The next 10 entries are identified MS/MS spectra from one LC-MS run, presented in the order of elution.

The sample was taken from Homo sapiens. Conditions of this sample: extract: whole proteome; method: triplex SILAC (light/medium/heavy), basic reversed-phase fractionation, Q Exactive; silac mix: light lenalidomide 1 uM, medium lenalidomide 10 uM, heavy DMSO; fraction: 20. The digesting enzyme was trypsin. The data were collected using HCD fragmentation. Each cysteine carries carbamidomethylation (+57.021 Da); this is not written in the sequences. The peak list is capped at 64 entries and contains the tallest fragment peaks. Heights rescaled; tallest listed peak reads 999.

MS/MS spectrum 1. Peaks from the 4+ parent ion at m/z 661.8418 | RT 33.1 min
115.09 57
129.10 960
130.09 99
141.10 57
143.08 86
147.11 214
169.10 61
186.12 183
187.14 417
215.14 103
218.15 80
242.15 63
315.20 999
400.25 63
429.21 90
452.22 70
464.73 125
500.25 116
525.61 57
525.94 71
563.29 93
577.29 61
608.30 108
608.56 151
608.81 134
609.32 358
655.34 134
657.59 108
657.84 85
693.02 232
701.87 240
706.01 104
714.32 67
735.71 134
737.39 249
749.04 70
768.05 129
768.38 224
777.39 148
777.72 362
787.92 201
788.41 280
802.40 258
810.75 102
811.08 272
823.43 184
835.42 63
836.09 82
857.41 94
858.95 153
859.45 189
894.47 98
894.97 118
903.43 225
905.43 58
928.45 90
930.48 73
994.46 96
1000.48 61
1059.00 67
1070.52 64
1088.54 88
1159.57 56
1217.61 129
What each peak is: 147.11 = y1 +K | 218.15 = y2 +A | 315.20 = y3 +P | 655.34 = y7 | 1217.61 = y12 | 609.32 = y12^2+ | 701.87 = y14^2+ +GK | 737.39 = y15^2+ +A | 787.92 = y16^2+ +T | 525.61 = y16^3+ | 823.43 = y17^2+ +A | 858.95 = y18^2+ +A | 894.47 = y19^2+ +A | 749.04 = y23^3+ | 768.05 = y24^3+ +G | 810.75 = y25^3+ +K | 608.30 = y25^4+ | 215.14 = b2 +TL | 400.25 = b4 +KG | 857.41 = b8 | 429.21 = b8^2+ | 928.45 = b9 +A | 464.73 = b9^2+ | 500.25 = b10^2+ +A | 1070.52 = b11 +A | 777.39 = b24^3+ | 129.10 = y1-H2O | 130.09 = y1-NH3 | 768.38 = b7-H2O | 577.29 = b12-H2O^2+ | 802.40 = b17-H2O^2+ | 187.14 = a2 | 657.59 = parent-NH3^4+ | 115.09 = internal AA-CO | 141.10 = internal PA-CO | 143.08 = internal AA | 169.10 = internal PA | 186.12 = internal KG | 563.29 = internal PPRPD | 525.94 = y16^3+ M+1 | 608.56 = y25^4+ M+1 | 608.81 = y25^4+ M+2 | 657.84 = parent-NH3^4+ M+1 | 777.72 = b24^3+ M+1 | 788.41 = y16^2+ M+1 | 811.08 = y25^3+ M+1 | 859.45 = y18^2+ M+1 | 894.97 = y19^2+ M+1
Sequence: TLKGPECAAAATAGKPPRPDGPADPAK
Reliability: confident, 99%
Could also be: none
Modified residues: only the fixed ones | Matched intensity: 85%

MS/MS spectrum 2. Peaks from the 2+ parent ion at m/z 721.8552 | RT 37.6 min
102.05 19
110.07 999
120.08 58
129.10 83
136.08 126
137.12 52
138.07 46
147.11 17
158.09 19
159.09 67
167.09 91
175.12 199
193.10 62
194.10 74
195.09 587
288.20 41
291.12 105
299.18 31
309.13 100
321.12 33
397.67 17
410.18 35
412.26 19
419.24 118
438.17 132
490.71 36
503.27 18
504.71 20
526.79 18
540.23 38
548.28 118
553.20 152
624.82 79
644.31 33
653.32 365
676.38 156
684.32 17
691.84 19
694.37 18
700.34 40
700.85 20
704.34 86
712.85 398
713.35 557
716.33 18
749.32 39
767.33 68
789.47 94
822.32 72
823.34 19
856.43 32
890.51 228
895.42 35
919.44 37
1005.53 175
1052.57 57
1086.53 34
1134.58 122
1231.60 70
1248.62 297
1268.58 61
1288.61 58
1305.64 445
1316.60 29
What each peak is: 175.12 = y1 +R | 288.20 = y2 +L | 419.24 = y3 +M | 548.28 = y4 +E | 676.38 = y5 +K | 789.47 = y6 +I | 890.51 = y7 +T | 1005.53 = y8 +D | 503.27 = y8^2+ | 1134.58 = y9 +E | 1248.62 = y10 +N | 624.82 = y10^2+ | 1305.64 = y11 +G | 653.32 = y11^2+ | 195.09 = b2 +HG | 309.13 = b3 +N | 438.17 = b4 +E | 553.20 = b5 +D | 767.33 = b7 +TI | 895.42 = b8 +K | 1268.58 = b11 +EML | 158.09 = y1-NH3 | 1231.60 = y10-NH3 | 1288.61 = y11-NH3 | 644.31 = y11-H2O^2+ | 291.12 = b3-H2O | 749.32 = b7-H2O | 167.09 = a2 | 410.18 = a4 | 712.85 = parent-H2O^2+ | 713.35 = parent-NH3^2+ | 102.05 = E immonium | 110.07 = H immonium
Sequence: HGNEDTIKEMLR
Reliability: confident, 99%
Could also be: none
Modified residues: none | Matched intensity: 82%

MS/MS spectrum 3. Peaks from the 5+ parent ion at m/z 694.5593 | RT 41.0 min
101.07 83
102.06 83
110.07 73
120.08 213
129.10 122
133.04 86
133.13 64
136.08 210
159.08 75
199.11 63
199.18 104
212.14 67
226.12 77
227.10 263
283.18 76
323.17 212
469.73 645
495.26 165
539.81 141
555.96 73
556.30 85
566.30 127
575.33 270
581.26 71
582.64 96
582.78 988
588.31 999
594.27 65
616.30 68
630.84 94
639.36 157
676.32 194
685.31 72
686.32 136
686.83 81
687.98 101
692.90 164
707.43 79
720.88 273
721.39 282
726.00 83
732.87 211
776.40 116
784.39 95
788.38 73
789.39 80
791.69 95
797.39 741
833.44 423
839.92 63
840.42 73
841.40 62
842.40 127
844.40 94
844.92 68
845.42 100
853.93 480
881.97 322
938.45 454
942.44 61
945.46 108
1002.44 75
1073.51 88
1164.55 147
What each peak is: 707.43 = y6 | 539.81 = y11^2+ | 575.33 = y12^2+ +A | 639.36 = y13^2+ +Q | 720.88 = y14^2+ +Y | 833.44 = y16^2+ +PQ | 555.96 = y16^3+ | 881.97 = y17^2+ +P | 588.31 = y17^3+ | 945.46 = y26^3+ | 676.32 = b11^2+ | 732.87 = b12^2+ +L | 797.39 = b13^2+ +E | 853.93 = b14^2+ +I | 129.10 = y1-H2O | 630.84 = y13-NH3^2+ | 776.40 = y15-NH3^2+ | 788.38 = b13-H2O^2+ | 844.92 = b14-H2O^2+ | 845.42 = b14-NH3^2+ | 226.12 = internal PQ | 323.17 = internal PPQ | 101.07 = Q immonium | 102.06 = E immonium | 110.07 = H immonium | 136.08 = Y immonium | 556.30 = y16^3+ M+1 | 721.39 = y14^2+ M+1
Sequence: LKHQKEAEEEELEIPPQYQAGGSGIHRPVAK
Reliability: probable, 90%
Could also be: none
Modified residues: none | Matched intensity: 53%

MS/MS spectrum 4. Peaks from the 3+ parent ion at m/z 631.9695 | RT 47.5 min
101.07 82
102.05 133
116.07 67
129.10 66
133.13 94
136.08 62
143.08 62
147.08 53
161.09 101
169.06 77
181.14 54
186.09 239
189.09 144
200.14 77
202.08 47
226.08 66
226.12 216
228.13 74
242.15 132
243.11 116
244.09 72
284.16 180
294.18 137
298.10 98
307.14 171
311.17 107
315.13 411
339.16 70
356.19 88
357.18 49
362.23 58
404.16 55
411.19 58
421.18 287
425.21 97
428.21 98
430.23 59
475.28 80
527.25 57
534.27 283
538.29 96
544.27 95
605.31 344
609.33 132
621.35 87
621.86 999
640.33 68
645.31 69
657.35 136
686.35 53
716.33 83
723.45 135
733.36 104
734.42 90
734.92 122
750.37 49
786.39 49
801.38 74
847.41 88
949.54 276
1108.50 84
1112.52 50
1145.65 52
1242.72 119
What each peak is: 307.14 = y2 +CK | 421.18 = y3 +N | 534.27 = y4 +L | 605.31 = y5 +A | 733.36 = y6 +Q | 847.41 = y7 +N | 1108.50 = y10 +SSS | 189.09 = b2 +ST | 430.23 = b4 +IQ | 544.27 = b5 +N | 657.35 = b6 +L | 786.39 = b7 +E | 129.10 = y1-H2O | 404.16 = y3-NH3 | 716.33 = y6-NH3 | 284.16 = b3-H2O | 527.25 = b5-NH3 | 640.33 = b6-NH3 | 161.09 = a2 | 339.16 = internal NLE-H2O | 356.19 = internal IQN | 357.18 = internal NLE | 101.07 = Q immonium | 102.05 = E immonium
Sequence: STIQNLESSSNQALNCK
Reliability: confident, 99%
Could also be: none
Modified residues: only the fixed ones | Matched intensity: 36%

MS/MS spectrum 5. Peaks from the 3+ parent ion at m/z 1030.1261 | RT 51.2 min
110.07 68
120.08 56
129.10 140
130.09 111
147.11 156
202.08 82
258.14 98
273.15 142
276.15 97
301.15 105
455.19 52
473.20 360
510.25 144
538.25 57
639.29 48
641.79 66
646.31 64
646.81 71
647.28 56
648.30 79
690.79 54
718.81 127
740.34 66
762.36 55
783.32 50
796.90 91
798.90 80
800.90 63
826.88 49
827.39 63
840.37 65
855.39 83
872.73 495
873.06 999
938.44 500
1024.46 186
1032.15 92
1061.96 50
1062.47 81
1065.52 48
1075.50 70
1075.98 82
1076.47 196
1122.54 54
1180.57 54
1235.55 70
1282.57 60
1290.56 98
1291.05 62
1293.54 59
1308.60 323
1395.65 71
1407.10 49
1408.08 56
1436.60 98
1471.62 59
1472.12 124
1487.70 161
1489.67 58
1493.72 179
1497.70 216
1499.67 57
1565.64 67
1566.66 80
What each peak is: 147.11 = y1 +K | 276.15 = y2 +E | 510.25 = y4 +SF | 639.29 = y5 +E | 740.34 = y6 +T | 938.44 = y8 +PT | 1075.50 = y9 +H | 538.25 = y9^2+ | 1436.60 = y13 | 718.81 = y13^2+ | 1565.64 = y14 +E | 783.32 = y14^2+ | 1308.60 = y23^2+ | 202.08 = b3 +SGG | 301.15 = b4 +V | 473.20 = b6 +GD | 855.39 = b9 +PRE | 1065.52 = b11 +PL | 1122.54 = b12 +G | 1282.57 = b13 +C | 641.79 = b13^2+ | 1395.65 = b14 +L | 762.36 = b15^2+ +Q | 826.88 = b16^2+ +E | 1407.10 = b27^2+ | 1471.62 = b28^2+ +E | 129.10 = y1-H2O | 130.09 = y1-NH3 | 258.14 = y2-H2O | 455.19 = b6-H2O | 273.15 = a4 | 1024.46 = parent-NH3^3+ | 110.07 = H immonium | 120.08 = F immonium | 827.39 = b16^2+ M+1 | 1472.12 = b28^2+ M+1
Sequence: SGGVGDPREPLGCLQEGSGCHPTTESFEK
Reliability: confident, 99%
Could also be: none
Modified residues: only the fixed ones | Matched intensity: 51%

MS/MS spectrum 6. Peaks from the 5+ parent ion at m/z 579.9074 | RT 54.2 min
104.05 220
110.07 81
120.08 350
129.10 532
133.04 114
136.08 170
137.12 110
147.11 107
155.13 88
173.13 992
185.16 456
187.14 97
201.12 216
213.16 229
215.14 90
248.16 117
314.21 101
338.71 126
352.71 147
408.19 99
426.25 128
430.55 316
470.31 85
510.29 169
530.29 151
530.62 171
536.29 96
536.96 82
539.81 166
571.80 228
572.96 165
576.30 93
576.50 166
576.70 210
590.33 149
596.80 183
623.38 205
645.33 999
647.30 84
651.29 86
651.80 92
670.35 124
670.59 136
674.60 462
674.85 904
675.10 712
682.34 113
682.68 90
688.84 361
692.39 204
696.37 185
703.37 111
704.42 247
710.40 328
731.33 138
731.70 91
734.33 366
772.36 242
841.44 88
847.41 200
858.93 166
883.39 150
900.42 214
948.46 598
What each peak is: 147.11 = y1 +K | 248.16 = y2 +T | 408.19 = y3 +C | 596.80 = y10^2+ | 645.33 = y11^2+ +P | 430.55 = y11^3+ | 688.84 = y12^2+ +S | 858.93 = y15^2+ +PDK | 572.96 = y15^3+ | 201.12 = b2 +SL | 314.21 = b3 +L | 470.31 = b4 +R | 704.42 = b6 +PH | 352.71 = b6^2+ | 426.25 = b7^2+ +F | 539.81 = b9^2+ +LN | 590.33 = b10^2+ +T | 696.37 = b12^2+ +PD | 536.29 = b14^3+ +KS | 129.10 = y1-H2O | 847.41 = y7-NH3 | 173.13 = a2 | 576.30 = parent-H2O^5+ | 576.50 = parent-NH3^5+ | 187.14 = internal LT-CO | 215.14 = internal LT | 110.07 = H immonium | 120.08 = F immonium | 133.04 = C(cam) immonium | 576.70 = parent-NH3^5+ M+1
Sequence: SLLRPHFLNTPDKSPGDRLTEICTK
Reliability: confident, 99%
Could also be: none
Modified residues: only the fixed ones | Matched intensity: 47%

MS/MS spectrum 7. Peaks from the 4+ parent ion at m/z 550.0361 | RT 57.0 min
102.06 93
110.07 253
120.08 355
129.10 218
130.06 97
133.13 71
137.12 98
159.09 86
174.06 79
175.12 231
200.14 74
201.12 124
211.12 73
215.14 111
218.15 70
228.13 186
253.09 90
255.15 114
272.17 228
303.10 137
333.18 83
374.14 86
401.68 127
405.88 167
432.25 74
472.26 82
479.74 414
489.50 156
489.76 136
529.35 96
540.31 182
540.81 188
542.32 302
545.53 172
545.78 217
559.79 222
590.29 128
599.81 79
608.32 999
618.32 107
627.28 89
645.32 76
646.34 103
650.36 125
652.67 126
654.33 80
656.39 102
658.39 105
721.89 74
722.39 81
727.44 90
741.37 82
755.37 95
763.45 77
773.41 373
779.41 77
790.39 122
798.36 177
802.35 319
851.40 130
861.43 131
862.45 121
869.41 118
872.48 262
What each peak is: 175.12 = y1 +R | 559.79 = y8^2+ | 608.32 = y9^2+ +P | 405.88 = y9^3+ | 721.89 = y11^2+ +NL | 489.50 = y15^4+ | 755.37 = b6 | 869.41 = b7 +N | 590.29 = b5-H2O | 851.40 = b7-H2O | 102.06 = a1 | 215.14 = a2 | 545.53 = parent-H2O^4+ | 545.78 = parent-NH3^4+ | 110.07 = H immonium | 120.08 = F immonium | 489.76 = y15^4+ M+1 | 722.39 = y11^2+ M+1
Sequence: ELHDLFNLPHDRPYFKR
Reliability: probable, 90%
Could also be: none
Modified residues: none | Matched intensity: 38%

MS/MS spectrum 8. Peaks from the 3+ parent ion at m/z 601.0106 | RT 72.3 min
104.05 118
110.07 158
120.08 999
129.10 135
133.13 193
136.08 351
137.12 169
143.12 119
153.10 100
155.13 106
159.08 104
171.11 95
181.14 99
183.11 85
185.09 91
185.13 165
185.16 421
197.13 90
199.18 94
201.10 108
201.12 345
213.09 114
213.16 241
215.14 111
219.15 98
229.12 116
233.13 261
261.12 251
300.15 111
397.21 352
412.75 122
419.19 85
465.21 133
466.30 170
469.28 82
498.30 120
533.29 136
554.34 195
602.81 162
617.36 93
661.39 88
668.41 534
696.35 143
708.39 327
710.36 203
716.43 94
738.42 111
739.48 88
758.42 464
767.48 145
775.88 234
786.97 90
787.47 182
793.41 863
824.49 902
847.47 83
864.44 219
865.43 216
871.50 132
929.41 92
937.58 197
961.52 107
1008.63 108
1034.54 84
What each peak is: 533.29 = y5 | 696.35 = y6 +Y | 793.41 = y7 +P | 397.21 = y7^2+ | 864.44 = y8 +A | 1034.54 = y10 +GL | 498.30 = b4 | 668.41 = b6 +LG | 767.48 = b7 +V | 824.49 = b8 +G | 412.75 = b8^2+ | 937.58 = b9 +L | 1008.63 = b10 +A | 129.10 = y1-H2O | 300.15 = internal AVE | 419.19 = internal APYS | 136.08 = Y immonium
Sequence: RLIDLGVGLAPYSAVEK
Reliability: confident, 99%
Could also be: none
Modified residues: none | Matched intensity: 36%

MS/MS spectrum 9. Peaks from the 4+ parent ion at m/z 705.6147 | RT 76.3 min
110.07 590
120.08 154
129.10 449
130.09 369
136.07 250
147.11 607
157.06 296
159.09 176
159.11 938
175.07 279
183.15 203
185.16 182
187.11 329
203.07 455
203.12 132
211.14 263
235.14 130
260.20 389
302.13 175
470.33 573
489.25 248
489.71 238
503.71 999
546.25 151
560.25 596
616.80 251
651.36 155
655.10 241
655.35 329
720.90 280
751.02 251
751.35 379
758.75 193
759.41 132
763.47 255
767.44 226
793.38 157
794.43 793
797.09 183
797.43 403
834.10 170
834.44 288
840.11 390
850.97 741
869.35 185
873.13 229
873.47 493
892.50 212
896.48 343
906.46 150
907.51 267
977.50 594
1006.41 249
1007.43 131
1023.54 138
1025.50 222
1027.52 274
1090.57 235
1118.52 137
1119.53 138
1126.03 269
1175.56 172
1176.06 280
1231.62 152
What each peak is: 147.11 = y1 +K | 260.20 = y2 +I | 470.33 = y4 +PL | 720.90 = y12^2+ | 794.43 = y13^2+ +F | 850.97 = y14^2+ +L | 907.51 = y15^2+ +L | 758.75 = y19^3+ | 797.09 = y20^3+ +D | 840.11 = y21^3+ +E | 873.13 = y22^3+ +V | 655.10 = y22^4+ | 203.07 = b2 +SD | 302.13 = b3 +V | 869.35 = b8 | 1006.41 = b9 +H | 503.71 = b9^2+ | 560.25 = b10^2+ +L | 616.80 = b11^2+ +L | 1126.03 = b19^2+ | 751.02 = b19^3+ | 1175.56 = b20^2+ +V | 129.10 = y1-H2O | 130.09 = y1-NH3 | 175.07 = a2 | 159.11 = internal SV-CO | 183.15 = internal PL-CO | 187.11 = internal SV | 211.14 = internal PL | 110.07 = H immonium | 120.08 = F immonium | 159.09 = W immonium | 655.35 = y22^4+ M+1 | 751.35 = b19^3+ M+1 | 797.43 = y20^3+ M+1 | 873.47 = y22^3+ M+1 | 1176.06 = b20^2+ M+1
Sequence: SDVEDHSVHLLFSANRWEQVPLIK
Reliability: confident, 99%
Could also be: none
Modified residues: none | Matched intensity: 71%

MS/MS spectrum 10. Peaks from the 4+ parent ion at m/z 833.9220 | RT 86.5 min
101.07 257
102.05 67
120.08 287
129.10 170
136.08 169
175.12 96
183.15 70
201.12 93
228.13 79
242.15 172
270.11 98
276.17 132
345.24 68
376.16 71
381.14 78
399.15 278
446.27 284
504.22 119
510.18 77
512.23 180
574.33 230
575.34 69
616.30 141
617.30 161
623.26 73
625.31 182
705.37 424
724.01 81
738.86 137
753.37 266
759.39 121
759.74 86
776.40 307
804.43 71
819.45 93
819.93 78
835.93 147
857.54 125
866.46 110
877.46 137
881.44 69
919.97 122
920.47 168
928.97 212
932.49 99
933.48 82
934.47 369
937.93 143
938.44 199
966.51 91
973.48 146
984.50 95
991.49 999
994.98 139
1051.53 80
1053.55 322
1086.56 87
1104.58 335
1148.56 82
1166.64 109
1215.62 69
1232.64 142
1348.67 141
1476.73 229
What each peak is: 175.12 = y1 +R | 276.17 = y2 +T | 574.33 = y5 +QGL | 705.37 = y6 +M | 776.40 = y7 +A | 877.46 = y8 +T | 934.47 = y9 +G | 991.49 = y10 +G | 1104.58 = y11 +L | 1232.64 = y12 +Q | 928.97 = y18^2+ | 446.27 = b4 | 804.43 = b8 | 932.49 = b9 +Q | 1148.56 = b11 +SE | 625.31 = b12^2+ +T | 1348.67 = b13 +V | 1476.73 = b14 +Q | 738.86 = b14^2+ | 937.93 = b18^2+ | 973.48 = y10-H2O | 1086.56 = y11-H2O | 1215.62 = y12-NH3 | 919.97 = y18-H2O^2+ | 920.47 = y18-NH3^2+ | 984.50 = y19-NH3^2+ | 616.30 = b12-H2O^2+ | 201.12 = internal TV | 228.13 = internal VQ | 242.15 = internal LQ | 270.11 = internal PGD | 399.15 = internal PGDE | 512.23 = internal PGDEI | 101.07 = Q immonium | 102.05 = E immonium | 120.08 = F immonium | 938.44 = b18^2+ M+1
Sequence: IFKGAASEQSETVQPGDEILQLGGTAMQGLTR
Reliability: confident, 99%
Could also be: none
Modified residues: none | Matched intensity: 70%